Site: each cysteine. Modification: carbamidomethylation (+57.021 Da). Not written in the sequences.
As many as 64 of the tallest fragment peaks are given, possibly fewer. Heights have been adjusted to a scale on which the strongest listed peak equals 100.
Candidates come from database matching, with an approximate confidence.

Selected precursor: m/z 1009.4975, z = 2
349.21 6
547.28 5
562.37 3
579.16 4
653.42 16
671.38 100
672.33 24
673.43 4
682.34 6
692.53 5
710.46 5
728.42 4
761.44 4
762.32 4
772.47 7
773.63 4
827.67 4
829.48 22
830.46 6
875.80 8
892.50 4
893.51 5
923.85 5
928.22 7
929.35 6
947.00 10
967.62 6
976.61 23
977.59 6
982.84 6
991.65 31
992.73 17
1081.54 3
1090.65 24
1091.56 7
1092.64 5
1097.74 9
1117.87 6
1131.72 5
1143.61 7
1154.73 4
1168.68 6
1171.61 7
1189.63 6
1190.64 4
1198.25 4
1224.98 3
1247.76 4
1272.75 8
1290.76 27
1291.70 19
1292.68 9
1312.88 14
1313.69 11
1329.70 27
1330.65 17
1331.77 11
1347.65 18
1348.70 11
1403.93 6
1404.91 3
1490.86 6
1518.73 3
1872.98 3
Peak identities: 349.21 y(3) | 653.42 y(6)-H2O | 671.38 y(6) | 672.33 y(6) iso1 | 710.46 b(7)-H2O | 728.42 b(7) | 772.47 y(7) | 773.63 y(7) iso1 | 827.67 y(15)++ | 829.48 y(8) | 830.46 y(8) iso1 | 976.61 y(9) | 977.59 y(9) iso1 | 1090.65 y(10) | 1091.56 y(10) iso1 | 1171.61 b(11)-H2O | 1189.63 b(11) | 1190.64 b(11) iso1 | 1272.75 y(12)-H2O | 1290.76 y(12) | 1291.70 y(12) iso1 | 1329.70 b(13)-H2O | 1347.65 b(13) | 1348.70 b(13) iso1 | 1403.93 y(13) | 1404.91 y(13) iso1 | 1490.86 y(14)
Best hit: SYGGYSISLNFGTPPQTTK (prob. 99%)
Chemical formula: C91H136N22O30 | Error: +0.6 ppm | Intensity explained: 60% | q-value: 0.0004 | Residues the ladder does not order: S1-G4, S8-L9, P14-Q16, T17-K19

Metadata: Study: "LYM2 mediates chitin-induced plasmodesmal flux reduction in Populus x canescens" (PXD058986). This one is from Populus tremula x Populus alba. Conditions of this sample: strain: INRA 717-1B4; material: leaf; extract: chitin bead affinity pull-down, SDS-PAGE gel slice in-gel tryptic digest. The proteins were cleaved with trypsin. Recorded on LTQ Orbitrap Velos. Fragment masses are of low resolution, good to about 0.5 m/z.